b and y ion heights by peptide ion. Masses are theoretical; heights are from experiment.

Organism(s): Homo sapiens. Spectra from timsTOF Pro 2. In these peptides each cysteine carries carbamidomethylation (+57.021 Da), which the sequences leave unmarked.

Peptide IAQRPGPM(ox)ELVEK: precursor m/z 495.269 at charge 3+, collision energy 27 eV
276.1554 [0.32] <y2>, 431.2230 [0.23] <y7²⁺>, 488.3079 [0.14] <y4>, 498.7502 [0.31] <b9²⁺>, 508.2601 [0.13] <y9²⁺>,
586.3106 [0.26] <y10²⁺>, 617.3505 [0.19] <y5>, 623.3624 [0.18] <b6>, 650.3399 [0.48] <y11²⁺>, 685.8585 [1.00] <y12²⁺>,
764.3859 [0.19] <y6>, 867.4506 [0.12] <b8>, 918.4601 [0.12] <y8>, 996.4931 [0.17] <b9>, 1015.5129 [0.21] <y9>

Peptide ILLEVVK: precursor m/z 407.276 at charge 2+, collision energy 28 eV
227.1754 [0.20] <b2>, 246.1812 [0.23] <y2>, 345.2496 [0.22] <y3>, 469.3021 [0.14] <b4>, 474.2922 [0.26] <y4>,
587.3763 [1.00] <y5>, 700.4603 [0.40] <y6>

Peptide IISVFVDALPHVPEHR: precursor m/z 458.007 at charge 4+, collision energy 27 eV
387.7039 [0.24] <y6²⁺>, 436.2303 [1.00] <y7²⁺>, 441.2205 [0.30] <y3>, 492.7723 [0.59] <y8²⁺>, 538.2732 [0.46] <y4>,
585.8044 [0.43] <y10²⁺>, 637.3416 [0.41] <y5>, 708.8727 [0.49] <y12²⁺>, 774.4006 [0.30] <y6>, 871.4533 [0.37] <y7>,
984.5374 [0.28] <y8>

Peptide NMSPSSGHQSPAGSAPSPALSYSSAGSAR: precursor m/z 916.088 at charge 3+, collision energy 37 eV
461.2467 [0.47] <y5>, 499.7487 [1.00] <y10²⁺>, 583.7936 [0.82] <y12²⁺>, 604.2396 [0.49] <b6>, 635.3107 [0.67] <y7>,
675.8361 [1.00] <y14²⁺>, 698.7991 [0.91] <b15²⁺>, 798.3741 [0.82] <y8>, 867.4263 [0.57] <y19²⁺>, 874.8865 [0.74] <b19²⁺>,
885.4061 [0.21] <y9>, 998.4902 [0.48] <y10>, 1069.5272 [0.99] <y11>, 1166.5801 [0.15] <y12>, 1238.5219 [0.54] <b13>,
1251.0862 [0.67] <y27²⁺>, 1325.5538 [0.59] <b14>, 1350.6648 [0.53] <y14>, 1396.5909 [0.51] <b15>

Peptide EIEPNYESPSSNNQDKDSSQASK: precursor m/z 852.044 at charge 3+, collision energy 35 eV
372.1765 [0.55] <b3>, 483.2303 [0.21] <y9²⁺>, 607.3046 [0.68] <y6>, 748.3346 [0.41] <y14²⁺>, 796.8610 [1.00] <y15²⁺>,
840.3770 [0.12] <y16²⁺>, 875.3781 [0.63] <b7>, 904.8983 [0.30] <y17²⁺>, 986.4299 [0.52] <y18²⁺>, 1043.4514 [0.80] <y19²⁺>,
1091.9778 [0.56] <y20²⁺>